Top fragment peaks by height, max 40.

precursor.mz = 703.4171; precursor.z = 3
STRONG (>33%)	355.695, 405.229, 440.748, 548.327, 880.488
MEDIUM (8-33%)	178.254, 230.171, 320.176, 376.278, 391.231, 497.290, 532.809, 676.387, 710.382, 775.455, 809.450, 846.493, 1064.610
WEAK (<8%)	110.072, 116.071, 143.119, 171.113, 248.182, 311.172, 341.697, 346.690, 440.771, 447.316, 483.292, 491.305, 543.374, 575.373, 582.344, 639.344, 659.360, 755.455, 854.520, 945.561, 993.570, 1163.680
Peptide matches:
1. (+229.16)-HGTNAVAIAVVAVQGDK(+229.16) (high)
Mods: a TMT 6/10/11-plex tag on the N-terminus and a TMT 6/10/11-plex tag on K17
Precursor mass error: +6.6 ppm
Matched intensity: 87%
Bond coverage: 13 of 16
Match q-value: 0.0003
From protein: Uncharacterized protein (Dhaf_3720, B8FRH6)
Residues: 46-62
Species: Desulfitobacterium hafniense
Peptide ends: one end was not made by the enzyme
Residues the ladder does not order: H1-N4
Identified fragments: 376.278 [y1], 491.305 [y2], 548.327 [y3], 676.387 [y4], 775.455 [y5], 846.493 [y6], 945.561 [y7], 639.344 [b4], 320.176 [b4^2], 710.382 [b5], 355.695 [b5^2], 809.450 [b6], 405.229 [b6^2], 880.488 [b7], 440.748 [b7^2], 993.570 [b8], 497.290 [b8^2], 1064.610 [b9], 532.809 [b9^2], 1163.680 [b10], 582.344 [b10^2], 659.360 [y4-17], 311.172 [b4-18^2], 346.690 [b5-18^2], 143.119 [internal AV-28], 171.113 [internal AV], 110.072 [Imm-H], 230.171 [whole tag]

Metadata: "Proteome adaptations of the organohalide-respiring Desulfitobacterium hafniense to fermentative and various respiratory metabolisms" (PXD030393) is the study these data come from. This one is from Desulfitobacterium hafniense DCB-2. Recorded for this sample: strain: DCB-2; material: cells; extract: OFF-Gel peptide fraction; fraction: 09. Enzyme: trypsin. Run on Orbitrap Fusion Lumos, fragmented with HCD.